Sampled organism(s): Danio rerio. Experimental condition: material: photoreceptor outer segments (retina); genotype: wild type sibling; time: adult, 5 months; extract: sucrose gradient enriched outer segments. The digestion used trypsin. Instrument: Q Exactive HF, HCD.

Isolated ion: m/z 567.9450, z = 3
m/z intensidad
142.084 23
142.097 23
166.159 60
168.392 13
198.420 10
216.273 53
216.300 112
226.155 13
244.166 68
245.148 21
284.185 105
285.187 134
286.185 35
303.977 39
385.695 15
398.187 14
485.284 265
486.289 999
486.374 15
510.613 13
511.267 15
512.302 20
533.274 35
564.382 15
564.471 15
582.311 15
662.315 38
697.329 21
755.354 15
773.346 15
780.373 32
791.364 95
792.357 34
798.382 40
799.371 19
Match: LM[Oxidation]HLADTIEEGTMPK
Certainty: 0.99
Elemental formula: C72H120N18O25S2
Theoretical neutral mass: 1700.8113 Da
Mass error: +1.1 ppm
Bonds covered: 9 of 14
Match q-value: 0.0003
Species: Danio rerio
Observed mass: 1700.813 Da
Order not fixed by the main ion series: L1-H3, G11-M13, P14-K15
Assignments:
226.16	y2-H2O
244.17	y2
398.19	b3
511.27	b4
533.27	y5
582.31	b5
662.32	y6
697.33	b6
773.35	y7-H2O
780.37	b7-H2O
791.36	y7
798.38	b7